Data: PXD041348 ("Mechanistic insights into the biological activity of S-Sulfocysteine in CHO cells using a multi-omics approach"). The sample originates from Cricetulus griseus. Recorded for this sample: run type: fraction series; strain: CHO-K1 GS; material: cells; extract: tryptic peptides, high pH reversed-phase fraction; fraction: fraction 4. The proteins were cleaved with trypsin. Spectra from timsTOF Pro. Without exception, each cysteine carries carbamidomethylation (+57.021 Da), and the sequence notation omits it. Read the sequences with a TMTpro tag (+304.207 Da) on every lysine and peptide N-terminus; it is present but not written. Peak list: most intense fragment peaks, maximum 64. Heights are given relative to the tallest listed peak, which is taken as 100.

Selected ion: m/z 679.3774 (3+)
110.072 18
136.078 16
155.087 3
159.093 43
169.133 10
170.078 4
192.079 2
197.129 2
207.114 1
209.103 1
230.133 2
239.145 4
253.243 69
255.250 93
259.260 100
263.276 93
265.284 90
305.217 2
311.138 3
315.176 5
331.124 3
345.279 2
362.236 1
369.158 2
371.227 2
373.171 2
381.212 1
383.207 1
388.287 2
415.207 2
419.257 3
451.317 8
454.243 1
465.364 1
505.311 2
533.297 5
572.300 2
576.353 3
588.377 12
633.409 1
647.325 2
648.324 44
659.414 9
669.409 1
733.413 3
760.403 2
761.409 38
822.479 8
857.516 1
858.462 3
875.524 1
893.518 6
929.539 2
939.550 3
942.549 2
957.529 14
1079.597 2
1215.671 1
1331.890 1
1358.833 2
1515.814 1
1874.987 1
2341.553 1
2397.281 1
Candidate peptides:
1) GGNDLPVWAYAHK, near certain
Formula: C82[13C]14H144N20[15N]4O24; Calculated monoisotopic mass: 2035.1136 Da; Explained intensity: 31%; Backbone bonds with an ion: 12 of 12; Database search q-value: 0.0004; Source protein: Cathepsin Z (ctsz, Q9EPP7); Precursor neutral mass: 2035.110 Da; Termini: one end was not made by the enzyme
Peaks accounted for: 451.317 [y(1)] | 588.377 [y(2)] | 659.414 [y(3)] | 822.479 [y(4)] | 893.518 [y(5)] | 1079.597 [y(6)] | 362.236 [b(1)] | 419.257 [b(2)] | 533.297 [b(3)] | 648.324 [b(4)] | 761.409 [b(5)] | 858.462 [b(6)] | 957.529 [b(7)] | 505.311 [a(3)] | 733.413 [a(5)] | 929.539 [a(7)] | 383.207 [internal-PVW] | 454.243 [internal-PVWA] | 110.072 [imm(H)] | 136.078 [imm(Y)] | 159.093 [imm(W)]